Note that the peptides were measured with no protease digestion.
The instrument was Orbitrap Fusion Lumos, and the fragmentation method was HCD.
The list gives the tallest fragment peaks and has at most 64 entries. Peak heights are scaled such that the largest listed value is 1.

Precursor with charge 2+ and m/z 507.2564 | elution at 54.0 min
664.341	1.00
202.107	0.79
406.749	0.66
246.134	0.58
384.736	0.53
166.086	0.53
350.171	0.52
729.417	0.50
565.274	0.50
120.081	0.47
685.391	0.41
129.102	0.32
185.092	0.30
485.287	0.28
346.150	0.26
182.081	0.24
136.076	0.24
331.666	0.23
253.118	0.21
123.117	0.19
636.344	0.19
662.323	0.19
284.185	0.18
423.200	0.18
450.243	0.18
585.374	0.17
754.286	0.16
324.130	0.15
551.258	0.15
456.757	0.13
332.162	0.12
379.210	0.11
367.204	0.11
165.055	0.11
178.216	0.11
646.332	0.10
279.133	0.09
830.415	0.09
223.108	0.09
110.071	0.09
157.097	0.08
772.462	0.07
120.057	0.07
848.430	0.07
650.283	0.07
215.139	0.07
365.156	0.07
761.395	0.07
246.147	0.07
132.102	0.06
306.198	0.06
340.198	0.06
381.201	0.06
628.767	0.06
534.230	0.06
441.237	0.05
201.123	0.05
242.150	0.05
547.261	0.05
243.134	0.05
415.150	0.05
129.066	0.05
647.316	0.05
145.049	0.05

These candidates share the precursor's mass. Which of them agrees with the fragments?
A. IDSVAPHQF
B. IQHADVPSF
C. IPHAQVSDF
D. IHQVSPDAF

IQHADVPSF, choice B.

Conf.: near certain, 99%
Peak annotations: 110.071 immonium H, 120.081 immonium F, 166.086 y1, 242.150 b2, 253.118 y2, 324.130 int HAD, 332.162 y3-H2O, 350.171 y3, 379.210 b3, 381.201 b7^2, 423.200 int HADV, 450.243 b4, 547.261 b5-H2O, 565.274 b5, 636.344 a6, 646.332 b6-H2O, 647.316 b6-NH3, 664.341 b6, 761.395 b7, 830.415 b8-H2O, 848.430 b8